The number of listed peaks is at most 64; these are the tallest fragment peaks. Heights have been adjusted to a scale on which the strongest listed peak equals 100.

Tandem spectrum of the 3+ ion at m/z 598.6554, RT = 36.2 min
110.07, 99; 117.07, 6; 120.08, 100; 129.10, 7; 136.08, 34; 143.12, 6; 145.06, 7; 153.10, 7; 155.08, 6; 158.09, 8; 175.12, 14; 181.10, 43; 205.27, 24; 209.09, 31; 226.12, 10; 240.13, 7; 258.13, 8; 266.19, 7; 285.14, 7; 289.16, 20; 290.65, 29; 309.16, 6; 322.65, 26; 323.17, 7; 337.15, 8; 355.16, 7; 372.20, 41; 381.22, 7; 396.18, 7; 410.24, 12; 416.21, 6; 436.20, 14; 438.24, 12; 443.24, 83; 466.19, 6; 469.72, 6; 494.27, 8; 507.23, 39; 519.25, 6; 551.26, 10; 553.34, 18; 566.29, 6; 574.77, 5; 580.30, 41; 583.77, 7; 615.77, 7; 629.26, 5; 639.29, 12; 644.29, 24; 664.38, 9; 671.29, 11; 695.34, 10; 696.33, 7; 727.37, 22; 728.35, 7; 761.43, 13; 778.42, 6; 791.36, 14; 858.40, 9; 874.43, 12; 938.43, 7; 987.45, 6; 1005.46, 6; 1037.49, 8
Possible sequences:
#1 VKYDVEGLEPGLYVGR, good, 90%
PTMs: none; Formula: C82H128N20O25; Intensity explained: 9%; Cleavages seen: 4 of 15; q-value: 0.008; Protein match: Pyrolysin (pls, P72186); Protein's organism: Pyrococcus furiosus; Precursor neutral mass: 1792.944 Da
What each peak is:
  136.08 imm(Y)
  158.09 y1-NH3+
  175.12 y1+
  381.22 y7++
  494.27 y4+
  664.38 y6+
  761.43 y7+

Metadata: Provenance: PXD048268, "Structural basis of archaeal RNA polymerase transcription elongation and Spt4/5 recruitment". Sample source (organism): Pyrococcus furiosus. Structure-function study of archaeal RNA polymerase and Spt4/5 in Pyrococcus furiosus. Affinity purification-mass spectrometry compared His-tagged RNA polymerase (rpoD-tagged strain) pulldowns with a His-tag-only control strain to identify interacting proteins, four replicates each. Sample conditions: material: His-tag affinity eluate from cell lysate; genotype: His-tagged rpoD (RNA polymerase subunit D); treatment: pulldown bait: His-tagged RNA polymerase; time: 12 hours growth; medium: half-strength SME with yeast extract, peptone, pyruvate; setting: 95 °C, anaerobic. Proteins were proteolysed with trypsin. What were the spectra measured on? Q Exactive HF.